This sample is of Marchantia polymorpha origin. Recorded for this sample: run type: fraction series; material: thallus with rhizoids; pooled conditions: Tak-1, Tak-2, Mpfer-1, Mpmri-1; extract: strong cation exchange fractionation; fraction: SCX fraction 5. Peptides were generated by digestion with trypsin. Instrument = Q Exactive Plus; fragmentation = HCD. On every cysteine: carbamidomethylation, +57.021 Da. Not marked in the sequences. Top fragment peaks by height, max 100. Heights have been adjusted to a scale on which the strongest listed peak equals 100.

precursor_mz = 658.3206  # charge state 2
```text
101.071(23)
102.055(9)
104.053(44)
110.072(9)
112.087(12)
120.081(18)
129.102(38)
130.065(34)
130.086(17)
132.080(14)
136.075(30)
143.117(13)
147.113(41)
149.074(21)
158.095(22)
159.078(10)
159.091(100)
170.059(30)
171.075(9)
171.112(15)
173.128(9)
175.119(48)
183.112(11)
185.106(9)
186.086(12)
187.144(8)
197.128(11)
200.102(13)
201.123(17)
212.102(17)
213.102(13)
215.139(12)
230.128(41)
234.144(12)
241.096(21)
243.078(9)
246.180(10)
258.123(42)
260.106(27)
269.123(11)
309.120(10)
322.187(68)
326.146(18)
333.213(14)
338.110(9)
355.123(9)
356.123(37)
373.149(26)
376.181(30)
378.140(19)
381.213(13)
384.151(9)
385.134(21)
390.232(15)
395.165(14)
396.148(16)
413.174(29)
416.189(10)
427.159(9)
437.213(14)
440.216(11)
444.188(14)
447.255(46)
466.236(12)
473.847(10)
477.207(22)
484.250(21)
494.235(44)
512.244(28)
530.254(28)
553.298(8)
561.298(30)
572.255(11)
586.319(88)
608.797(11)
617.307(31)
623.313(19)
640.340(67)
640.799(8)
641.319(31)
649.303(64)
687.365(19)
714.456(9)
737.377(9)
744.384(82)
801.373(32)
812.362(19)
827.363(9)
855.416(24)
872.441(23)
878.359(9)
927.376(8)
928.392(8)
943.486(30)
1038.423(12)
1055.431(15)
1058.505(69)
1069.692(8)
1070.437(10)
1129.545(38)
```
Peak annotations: 147.113 = y1 +K, 376.181 = y4 +GGD, 586.319 = y6 +PL, 687.365 = y7 +T, 744.384 = y8 +G, 872.441 = y9 +Q, 943.486 = y10 +A, 1058.505 = y11 +D, 1129.545 = y12 +A, 258.123 = b2 +WA, 373.149 = b3 +D, 444.188 = b4 +A, 827.363 = b8, 129.102 = y1-H2O, 130.086 = y1-NH3, 855.416 = y9-NH3, 230.128 = a2, 416.189 = a4, 649.303 = precursor-H2O^2+, 440.216 = internal PLGGD, 101.071 = immonium Q, 159.091 = immonium W
Interpretation: WADAQGTPLGGDK 0.99
Modified residues: none | Monoisotopic mass: 1314.6204 Da | Mass error: +4.7 ppm | Bonds covered: 10 of 12